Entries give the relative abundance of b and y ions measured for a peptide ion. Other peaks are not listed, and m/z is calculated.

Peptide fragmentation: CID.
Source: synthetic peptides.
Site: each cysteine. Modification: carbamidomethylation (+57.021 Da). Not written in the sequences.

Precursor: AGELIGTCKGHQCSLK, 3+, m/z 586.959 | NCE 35
<peaks>
254.133; 1% = y4(2+),
258.108; 8% = b3,
260.197; 1% = y2,
318.163; 1% = y5(2+),
347.229; 1% = y3,
371.193; 14% = b4,
386.692; 1% = y6(2+),
415.203; 1% = y7(2+),
465.739; 1% = b9(2+),
479.250; 1% = y8(2+),
484.277; 7% = b5,
494.250; 1% = b10(2+),
507.260; 2% = y4,
541.298; 2% = b6,
559.266; 6% = y9(2+),
562.779; 3% = b11(2+),
609.790; 9% = y10(2+),
626.809; 1% = b12(2+),
635.318; 2% = y5,
638.300; 100% = y11(2+),
642.346; 1% = b7,
694.842; 67% = y12(2+),
706.824; 1% = b13(2+),
750.340; 1% = b14(2+),
751.384; 32% = y13(2+),
772.377; 1% = y6,
806.882; 4% = b15(2+),
815.906; 9% = y14(2+),
829.398; 3% = y7,
844.416; 7% = y15(2+),
930.471; 1% = b9,
957.493; 1% = y8,
987.493; 1% = b10,
1117.524; 1% = y9,
1124.552; 1% = b11,
1252.610; 1% = b12
</peaks>

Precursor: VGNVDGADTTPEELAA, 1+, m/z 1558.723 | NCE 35
<peaks>
485.235; 2% = b5,
542.257; 1% = b6,
613.294; 2% = b7,
629.314; 40% = y6,
728.321; 10% = b8,
730.362; 18% = y7,
829.369; 7% = b9,
831.409; 15% = y8,
930.416; 81% = b10,
946.436; 7% = y9,
1017.474; 2% = y10,
1027.469; 1% = b11,
1074.495; 22% = y11,
1156.512; 13% = b12,
1189.522; 12% = y12,
1285.554; 33% = b13,
1288.590; 8% = y13,
1398.638; 80% = b14,
1402.633; 10% = y14,
1459.655; 2% = y15,
1469.675; 100% = b15
</peaks>

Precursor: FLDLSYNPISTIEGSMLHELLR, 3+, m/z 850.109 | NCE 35
<peaks>
261.160; 5% = b2,
288.203; 1% = y2,
334.198; 1% = y5(2+),
376.187; 20% = b3,
390.740; 1% = y6(2+),
401.287; 2% = y3,
456.260; 2% = y7(2+),
489.271; 6% = b4,
499.776; 1% = y8(2+),
528.287; 2% = y9(2+),
530.330; 8% = y4,
576.303; 11% = b5,
649.350; 2% = y11(2+),
667.389; 9% = y5,
699.874; 3% = y12(2+),
739.366; 7% = b6,
743.390; 13% = y13(2+),
780.473; 6% = y6,
853.409; 1% = b7,
905.480; 83% = y16(2+),
911.513; 7% = y7,
950.462; 1% = b8,
998.545; 4% = y8,
1055.567; 10% = y9,
1063.546; 1% = b9,
1074.520; 1% = b19(2+),
1131.062; 13% = b20(2+),
1144.583; 100% = y20(2+),
1150.578; 1% = b10,
1184.609; 12% = y10,
1187.604; 3% = b21(2+),
1251.626; 1% = b11,
1297.693; 4% = y11,
1364.710; 1% = b12,
1398.741; 1% = y12,
1485.773; 2% = y13,
1493.752; 1% = b13,
1550.774; 1% = b14,
1637.806; 1% = b15,
1695.910; 1% = y15,
1768.846; 1% = b16,
1809.953; 1% = y16,
1881.930; 1% = b17
</peaks>

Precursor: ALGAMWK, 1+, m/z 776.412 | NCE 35
<peaks>
242.150; 5% = b3,
313.187; 7% = b4,
333.192; 69% = y2,
444.228; 30% = b5,
464.233; 41% = y3,
535.270; 14% = y4,
592.291; 60% = y5,
630.307; 100% = b6,
705.375; 8% = y6
</peaks>

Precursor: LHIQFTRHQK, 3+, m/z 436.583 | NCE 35
<peaks>
126.079; 1% = b2(2+),
138.089; 1% = y2(2+),
147.113; 1% = y1,
251.150; 28% = b2,
275.171; 1% = y2,
284.669; 1% = y4(2+),
335.193; 1% = y5(2+),
364.234; 4% = b3,
370.708; 1% = b6(2+),
408.727; 2% = y6(2+),
412.230; 1% = y3,
448.759; 1% = b7(2+),
472.757; 11% = y7(2+),
492.293; 1% = b4,
517.288; 4% = b8(2+),
529.299; 100% = y8(2+),
568.331; 1% = y4,
581.317; 4% = b9(2+),
597.828; 8% = y9(2+),
669.379; 1% = y5,
740.409; 1% = b6,
816.448; 2% = y6,
896.510; 1% = b7,
944.506; 1% = y7,
1033.569; 1% = b8,
1057.590; 1% = y8
</peaks>

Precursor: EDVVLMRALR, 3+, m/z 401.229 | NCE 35
<peaks>
144.605; 1% = y2(2+),
175.119; 1% = y1,
180.124; 1% = y3(2+),
245.077; 1% = b2,
258.174; 4% = y4(2+),
288.203; 1% = y2,
323.694; 24% = y5(2+),
344.145; 1% = b3,
359.240; 1% = y3,
380.237; 100% = y6(2+),
422.223; 1% = b7(2+),
429.771; 25% = y7(2+),
443.214; 1% = b4,
457.742; 1% = b8(2+),
479.305; 5% = y8(2+),
514.284; 1% = b9(2+),
515.341; 1% = y4,
536.818; 1% = y9(2+),
556.298; 1% = b5,
646.382; 1% = y5,
687.338; 1% = b6,
914.476; 1% = b8
</peaks>

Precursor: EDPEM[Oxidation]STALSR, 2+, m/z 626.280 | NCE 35
<peaks>
175.119; 1% = y1,
245.077; 1% = b2,
262.151; 16% = y2,
274.164; 1% = y5(2+),
375.235; 11% = y3,
391.197; 1% = y7(2+),
446.272; 17% = y4,
455.719; 1% = y8(2+),
471.172; 1% = b4,
504.245; 100% = y9(2+),
547.320; 9% = y5,
561.758; 1% = y10(2+),
618.208; 2% = b5,
634.352; 17% = y6,
705.240; 1% = b6,
781.387; 7% = y7,
806.287; 1% = b7,
877.324; 1% = b8,
910.430; 1% = y8,
990.408; 3% = b9,
1007.483; 3% = y9,
1077.440; 1% = b10,
1122.510; 1% = y10
</peaks>

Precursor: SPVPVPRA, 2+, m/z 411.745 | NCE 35
<peaks>
185.092; 9% = b2,
221.642; 1% = y4(2+),
246.156; 1% = y2,
270.169; 11% = y5(2+),
284.160; 50% = b3,
319.703; 33% = y6(2+),
343.209; 4% = y3,
367.221; 1% = b7(2+),
368.229; 3% = y7(2+),
381.213; 1% = b4,
442.277; 3% = y4,
480.282; 2% = b5,
539.330; 100% = y5,
577.334; 1% = b6,
638.398; 7% = y6,
733.436; 1% = b7,
735.451; 1% = y7
</peaks>

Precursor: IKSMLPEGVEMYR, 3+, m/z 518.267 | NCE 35
<peaks>
165.113; 1% = b3(2+),
175.119; 7% = y1,
235.115; 3% = y3(2+),
242.186; 8% = b2,
287.175; 2% = b5(2+),
299.636; 6% = y4(2+),
329.218; 1% = b3,
335.701; 5% = b6(2+),
338.182; 12% = y2,
349.171; 6% = y5(2+),
377.681; 11% = y6(2+),
400.223; 21% = b7(2+),
428.733; 15% = b8(2+),
442.203; 3% = y7(2+),
460.259; 27% = b4,
469.223; 41% = y3,
478.268; 22% = b9(2+),
490.729; 100% = y8(2+),
542.789; 15% = b10(2+),
547.271; 12% = y9(2+),
573.343; 48% = b5,
598.265; 81% = y4,
608.309; 5% = b11(2+),
612.791; 32% = y10(2+),
656.307; 14% = y11(2+),
670.396; 5% = b6,
697.334; 7% = y5,
720.355; 13% = y12(2+),
754.355; 19% = y6,
799.438; 18% = b7,
856.460; 12% = b8,
883.398; 3% = y7,
955.528; 6% = b9,
980.451; 4% = y8,
1084.571; 1% = b10,
1093.535; 1% = y9,
1215.611; 1% = b11
</peaks>

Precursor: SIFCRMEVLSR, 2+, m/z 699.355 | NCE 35
<peaks>
201.123; 2% = b2,
262.151; 10% = y2,
302.177; 1% = y5(2+),
332.665; 1% = b5(2+),
348.192; 5% = b3,
367.697; 1% = y6(2+),
375.235; 17% = y3,
398.186; 3% = b6(2+),
445.747; 5% = y7(2+),
462.707; 6% = b7(2+),
474.303; 86% = y4,
508.222; 2% = b4,
512.241; 3% = b8(2+),
525.763; 16% = y8(2+),
568.783; 5% = b9(2+),
599.297; 20% = y9(2+),
603.346; 26% = y5,
612.299; 6% = b10(2+),
655.839; 18% = y10(2+),
664.324; 27% = b5,
734.387; 57% = y6,
795.364; 9% = b6,
890.488; 4% = y7,
924.407; 100% = b7,
1023.475; 46% = b8,
1050.518; 2% = y8,
1136.559; 45% = b9,
1197.587; 2% = y9,
1223.591; 48% = b10
</peaks>